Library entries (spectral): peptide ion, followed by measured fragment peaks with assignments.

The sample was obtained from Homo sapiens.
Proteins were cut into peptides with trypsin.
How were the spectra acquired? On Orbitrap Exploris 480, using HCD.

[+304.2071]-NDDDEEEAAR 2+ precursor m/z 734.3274
112.051:100.0
175.119:88.3 y1
704.320:73.0 y6
1307.518:57.0
819.347:42.7 y7
934.373:39.0 y8
1313.537:38.6
1311.528:30.0
446.236:29.0 y4
317.193:27.4 y3
158.093:27.2 y1-NH3
110.071:26.5
1310.528:25.7
764.338:24.1 b4
575.279:22.7 y5
1290.492:21.1
1306.516:19.7
1295.519:19.5
1309.525:17.1
229.130:16.3 y2-NH3
259.092:14.8 internal EE
223.155:13.8
115.087:13.8
649.312:12.1 b3
1289.489:12.1
116.071:11.7
893.382:11.5 b5
1022.426:11.2 b6
226.665:11.1
112.087:10.6 R-NH3 immonium
1146.420:10.5
305.214:10.4 intact tag
1049.402:9.8 y9
246.156:9.8 y2
230.170:9.5
419.256:8.9 b1
1293.501:8.9
1238.478:8.7
232.176:8.6
534.284:8.4 b2
245.076:7.8 internal DE
241.082:7.8 internal EE-H2O
1151.459:7.7 b7
201.087:7.5 internal EA
288.201:7.1
304.791:6.6
1292.507:6.6
251.150:6.6
282.385:6.5
258.833:6.2
122.628:6.1
125.860:6.1
167.392:6.1
226.174:6.0
273.648:6.0
508.708:5.8
124.699:5.7
287.322:5.6
147.474:5.6
366.253:5.6
231.833:5.5
199.008:5.5
375.121:5.4
367.033:5.3
Assignment confidence: confident

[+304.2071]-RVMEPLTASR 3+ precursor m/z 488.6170
175.119:100.0 y1
644.372:86.6 y6
110.071:56.1
305.214:45.1 intact tag
404.283:39.0
543.357:37.0 b2-NH3
451.320:35.4
158.093:35.2 y1-NH3
652.351:33.5
654.860:32.9
112.087:32.3 R-NH3 immonium
1003.523:32.1 y9
136.076:31.3
198.931:30.7
904.455:28.5 y8
654.357:23.8
245.124:23.1 y2-NH3
568.319:22.8
444.289:22.4
471.268:21.6
388.288:21.5
115.087:21.4
230.170:21.4
434.236:21.0 y4
396.740:19.1
653.857:18.9
116.071:17.6
410.737:17.1 b4++
183.149:17.0
773.414:16.8 y7
547.319:16.4 y5
535.324:15.9
272.172:15.7
501.808:14.8
255.145:14.6
674.396:14.4 b3-NH3
557.324:14.2 b7-H2O++
197.923:14.0
306.901:13.8
459.264:13.7 b5++
803.440:13.4 b4-NH3
211.144:13.4
534.356:13.2
515.805:12.8 b6++
332.917:12.2
463.299:12.1
120.081:12.0
651.852:10.3
333.188:10.3 y3
420.754:9.7
376.288:9.7
294.182:9.6 internal PLT-H2O
400.231:9.4
233.180:9.1
477.298:9.0
312.192:8.8 internal PLT
323.225:8.7
120.069:8.3
316.162:8.2 y3-NH3
274.930:7.9
669.361:7.9
113.071:7.8
566.331:7.7 b7++
410.931:7.7
Assignment confidence: confident

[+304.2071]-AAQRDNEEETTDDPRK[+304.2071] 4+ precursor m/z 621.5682
352.740:100.0 y3++
272.172:21.0
254.161:18.1 internal PR
544.337:17.7
549.356:17.1
451.320:14.0 y1
890.400:12.4 b13++
305.214:11.7 intact tag
1624.674:11.1
547.348:10.9 a3
1619.660:10.5
175.119:9.5
543.338:9.1
1081.640:8.0
344.227:6.9 y3-NH3++
230.170:6.8
1622.672:6.8
376.251:6.6 b1
352.239:6.3
388.288:5.7
832.887:5.6 b12++
589.328:5.3
110.071:4.5
1618.656:4.1
674.326:3.7 b9++
246.156:3.5
532.331:3.5
575.346:3.4 b3
233.180:3.3
447.290:3.2 b2
112.087:3.2 R-NH3 immonium
1086.604:3.1
1607.657:2.9
1085.600:2.9
158.092:2.9
115.087:2.8
195.113:2.8
1504.633:2.7
527.312:2.6
1509.655:2.6
475.310:2.5
526.311:2.5
1082.600:2.4
1606.654:2.3
609.805:2.2 b8++
590.393:2.2 y2-NH3
555.308:2.2
423.741:2.1 b5++
531.326:2.1
530.322:2.0
829.448:2.0 b5-NH3
1080.648:1.9
1084.600:1.9
1601.638:1.9
574.295:1.9
255.145:1.8
1552.699:1.8
112.050:1.8
724.851:1.7 b10++
185.103:1.7
1049.008:1.7
595.807:1.7
572.334:1.7
578.353:1.7
Assignment confidence: confident

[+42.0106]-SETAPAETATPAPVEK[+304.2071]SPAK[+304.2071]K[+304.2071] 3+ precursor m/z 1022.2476
342.130:100.0 b3-H2O
413.167:39.3 b4-H2O
298.140:38.6 internal PAE
169.097:36.3 internal AP
241.082:27.8 b2-H2O
1033.155:25.0 y11++ iso1
213.087:23.5
360.140:21.9 b3
1051.712:21.1 y4
948.609:17.3 y9++
399.187:15.0 internal ETAP
141.102:14.9 internal AP-CO
381.177:14.3
1138.744:13.9 y5
451.320:13.5 y1
230.170:13.5
195.077:13.4
1032.652:13.0 y11++
452.214:12.5
305.215:11.5 intact tag
270.145:11.1 internal TAP
553.261:11.1
324.119:10.7
470.225:10.3 internal PAETA
316.114:8.7
431.177:7.3 b4
332.145:7.2 a3
233.181:6.9
284.124:6.7 internal ETA-H2O
259.093:6.2 b2
1013.599:6.2
1909.187:5.7
112.039:5.6
1907.174:5.5
388.288:5.4
1736.078:5.4
1904.161:5.2
571.273:5.1 internal PAETAT
442.230:5.1
883.621:5.0 y2
1083.677:4.8
252.134:4.7 internal TAP-H2O
231.097:4.7 a2
355.160:4.7
302.135:4.6 internal ETA
314.134:4.4
1741.091:4.3
240.135:4.3 internal APA
199.072:4.2
850.549:4.2 y7++
926.563:4.0 internal PAPVEK[+304.2071]
167.082:3.9 internal SP-H2O
984.127:3.9 y10++
185.092:3.9 internal SP
896.595:3.8
385.173:3.8
424.220:3.7
535.252:3.7
232.177:3.5
369.177:3.4 internal APAE
173.092:3.3 internal TA
155.082:3.2 internal TA-H2O
112.051:3.2
1739.087:3.1
Assignment confidence: confident

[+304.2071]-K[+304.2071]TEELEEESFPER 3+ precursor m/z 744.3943
175.119:100.0 y1
635.315:66.5 y5
384.188:65.7 y3-NH3
230.170:56.9
120.081:45.0 F immonium
764.357:44.7 y6
893.400:44.5 y7
1920.933:39.8
1494.661:38.2 y12
401.215:37.0 y3
1910.897:36.4
1135.527:35.8 y9
1036.021:34.5
305.215:34.2 intact tag
1264.570:26.2 y10
451.320:25.5
233.180:25.0
669.892:22.9 b6++
227.103:22.8 internal PE
1022.442:22.2 y8
1908.897:22.0
548.828:21.7 b4++
1916.919:21.5
548.283:20.2 y4
734.414:18.7 b7++
711.944:18.2
1393.614:17.7 y11
798.934:17.5 b8++
748.489:17.0
390.304:16.8
1035.517:14.0
418.299:12.9
605.371:12.9 b5++
190.053:12.7
319.096:12.3
1892.877:12.1
833.446:12.1 b9-H2O++
1267.765:12.0
232.177:11.9
136.076:11.6
388.288:10.8
158.093:10.8 y1-NH3
112.087:10.4 R-NH3 immonium
1903.914:10.1
110.071:10.1
681.353:10.1
199.108:9.8 internal PE-CO
116.071:9.6
842.450:9.3 b9++
484.307:9.2 b3++
548.372:9.0
1005.591:8.8
579.379:8.6
582.398:8.5
244.129:8.4
341.182:8.4
1265.757:8.2
534.831:8.2
390.133:8.2
323.225:8.0
1246.560:7.9 y10-H2O
1262.751:7.8
538.351:7.6
1902.910:7.5
Assignment confidence: confident

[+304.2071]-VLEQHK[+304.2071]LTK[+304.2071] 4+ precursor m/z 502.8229
110.071:100.0 H immonium
305.215:52.0 intact tag
451.320:38.3 y1
388.288:35.8
404.283:27.9 b1
120.081:27.2
646.409:23.5 b3
175.119:23.3
774.468:23.2 b4
230.170:19.3
517.367:19.1 b2
522.357:18.5
323.225:17.4
136.076:15.7
552.368:14.9 y2
665.452:13.9 y3
433.273:9.5
637.347:8.8
233.181:8.6
376.288:7.9 a1
549.381:7.7 y4++
561.332:7.1
508.341:6.9
850.522:6.8
299.062:6.3
418.298:5.7
232.177:5.4
845.502:5.3
221.104:5.1
348.257:4.9
112.087:4.9
447.326:4.8
249.098:4.6
746.474:4.6 a4
847.517:4.6
618.415:4.5 a3
149.045:4.3
115.087:4.2
663.436:4.1
183.149:3.9
461.304:3.8
116.071:3.8
158.093:3.7
281.052:3.7
844.505:3.7
304.211:3.5
843.511:3.2
548.373:3.2
159.092:3.2
786.388:3.0
173.150:3.0
937.616:3.0
493.302:2.9
617.909:2.8 y5++
369.261:2.8
784.414:2.8
660.398:2.7
179.170:2.7
718.476:2.7
120.069:2.7
621.425:2.6
344.976:2.6
415.036:2.6
190.053:2.6
Assignment confidence: confident